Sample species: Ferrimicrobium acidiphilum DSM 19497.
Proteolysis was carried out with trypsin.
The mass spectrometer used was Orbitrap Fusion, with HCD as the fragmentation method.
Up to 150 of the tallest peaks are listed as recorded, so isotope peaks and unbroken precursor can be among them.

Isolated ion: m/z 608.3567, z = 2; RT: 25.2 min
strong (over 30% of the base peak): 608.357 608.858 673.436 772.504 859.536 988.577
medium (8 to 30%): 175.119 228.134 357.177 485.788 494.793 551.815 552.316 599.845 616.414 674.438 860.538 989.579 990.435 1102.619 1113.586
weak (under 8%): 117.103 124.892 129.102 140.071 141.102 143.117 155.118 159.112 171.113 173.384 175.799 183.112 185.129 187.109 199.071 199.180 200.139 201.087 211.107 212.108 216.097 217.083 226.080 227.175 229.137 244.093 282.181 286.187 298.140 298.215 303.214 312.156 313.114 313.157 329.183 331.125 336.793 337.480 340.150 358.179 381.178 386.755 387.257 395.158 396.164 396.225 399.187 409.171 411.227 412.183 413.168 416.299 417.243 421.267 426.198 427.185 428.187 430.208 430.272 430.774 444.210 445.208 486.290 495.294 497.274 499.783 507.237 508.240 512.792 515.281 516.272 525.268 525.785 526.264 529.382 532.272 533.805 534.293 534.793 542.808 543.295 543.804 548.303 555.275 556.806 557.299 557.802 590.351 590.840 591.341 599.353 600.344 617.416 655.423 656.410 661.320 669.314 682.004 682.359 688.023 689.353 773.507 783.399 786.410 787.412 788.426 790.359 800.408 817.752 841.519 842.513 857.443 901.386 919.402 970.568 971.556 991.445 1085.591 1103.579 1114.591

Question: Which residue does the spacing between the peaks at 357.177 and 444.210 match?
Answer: The gap comes to 87.033. The residue that fits is serine (S), residue mass 87.032.

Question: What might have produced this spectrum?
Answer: LNESVGSILKR
Match probability: 99%
Lower-ranked matches: -

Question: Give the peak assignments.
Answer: 175.12 = y1, 303.21 = y2, 416.30 = y3, 529.38 = y4, 616.41 = y5, 673.44 = y6, 772.50 = y7, 386.76 = y7^2+, 859.54 = y8, 430.27 = y8^2+, 988.58 = y9, 494.79 = y9^2+, 1102.62 = y10, 551.82 = y10^2+, 228.13 = b2, 357.18 = b3, 444.21 = b4, 800.41 = b8, 286.19 = y2-NH3, 655.42 = y6-H2O, 656.41 = y6-NH3, 841.52 = y8-H2O, 842.51 = y8-NH3, 421.27 = y8-H2O^2+, 970.57 = y9-H2O, 971.56 = y9-NH3, 485.79 = y9-H2O^2+, 1085.59 = y10-NH3, 542.81 = y10-H2O^2+, 543.30 = y10-NH3^2+, 211.11 = b2-NH3, 340.15 = b3-NH3, 426.20 = b4-H2O, 427.19 = b4-NH3, 525.27 = b5-H2O, 669.31 = b7-H2O, 512.79 = b10-NH3^2+, 200.14 = a2, 329.18 = a3, 599.35 = prec-H2O^2+, 599.85 = prec-NH3^2+, 608.36 = prec^2+, 159.11 = internal SV-CO, 187.11 = internal SV, 199.07 = internal ES-H2O, 216.10 = internal NE-CO, 217.08 = internal ES, 226.08 = internal NE-H2O, 244.09 = internal NE, 313.11 = internal NES-H2O, 331.13 = internal NES, 229.14 = b2 13C, 358.18 = b3 13C, 387.26 = y7^2+ 13C, 428.19 = b4-NH3 13C, 430.77 = y8^2+ 13C, 486.29 = y9-H2O^2+ 13C, 495.29 = y9^2+ 13C, 552.32 = y10^2+ 13C, 600.34 = prec-NH3^2+ 13C, 608.86 = prec^2+ 13C, 617.42 = y5 13C, 674.44 = y6 13C, 773.51 = y7 13C, 860.54 = y8 13C, 989.58 = y9 13C
Apparently also in the isolation window: LLAEEEDIER (2+, m/z 608.81): 227.18 = b2, 298.22 = b3, 417.24 = y3, 532.27 = y4, 661.32 = y5, 790.36 = y6, 919.40 = y7, 990.44 = y8